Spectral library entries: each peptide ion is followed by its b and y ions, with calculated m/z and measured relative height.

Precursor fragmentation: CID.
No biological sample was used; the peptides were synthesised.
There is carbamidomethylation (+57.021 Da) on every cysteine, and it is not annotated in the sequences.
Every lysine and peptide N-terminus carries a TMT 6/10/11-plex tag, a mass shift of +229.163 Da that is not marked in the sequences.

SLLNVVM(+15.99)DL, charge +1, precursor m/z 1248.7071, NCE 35
430.29 80 b2
543.37 200 b3
657.41 460 b4
756.48 799 b5
855.55 999 b6
932.51 20 y8
1002.59 290 b7
1117.61 879 b8

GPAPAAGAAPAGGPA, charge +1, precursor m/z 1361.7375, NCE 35
455.28 90 b3
469.24 60 y6
540.28 30 y7
552.33 10 b4
623.37 160 b5
668.34 10 y9
694.41 210 b6
739.37 20 y10
751.43 240 b7
822.47 649 b8
893.50 999 b9
907.46 140 y12
990.56 40 b10
1061.59 220 b11
1075.55 70 y14
1118.62 180 b12
1175.64 340 b13
1272.69 40 b14

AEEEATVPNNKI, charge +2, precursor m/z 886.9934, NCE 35
301.21 20 b1
430.25 70 b2
489.36 30 y2
559.29 90 b3
603.40 30 y3
688.34 160 b4
717.45 20 y4
759.37 150 b5
814.50 999 y5
821.45 140 b11^2
860.42 230 b6
913.57 110 y6
959.49 350 b7
1014.61 100 y7
1085.65 120 y8
1170.58 10 b9
1214.69 70 y9
1284.63 10 b10
1343.74 50 y10
1472.78 20 y11

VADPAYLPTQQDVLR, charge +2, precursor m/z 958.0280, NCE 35
329.24 60 b1
387.27 40 y3
400.28 60 b2
515.30 929 b3
683.39 40 b5
846.46 150 b6
1069.60 70 y9
1232.66 40 y10
1303.70 10 y11
1400.75 999 y12
1515.78 40 y13
1528.78 50 b12
1586.82 60 y14
1740.94 20 b14

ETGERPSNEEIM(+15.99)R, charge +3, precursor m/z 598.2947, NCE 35
401.72 599 b5^2
615.30 400 b9^2
646.32 200 b4
679.82 999 b10^2
736.36 400 b11^2
809.88 400 b12^2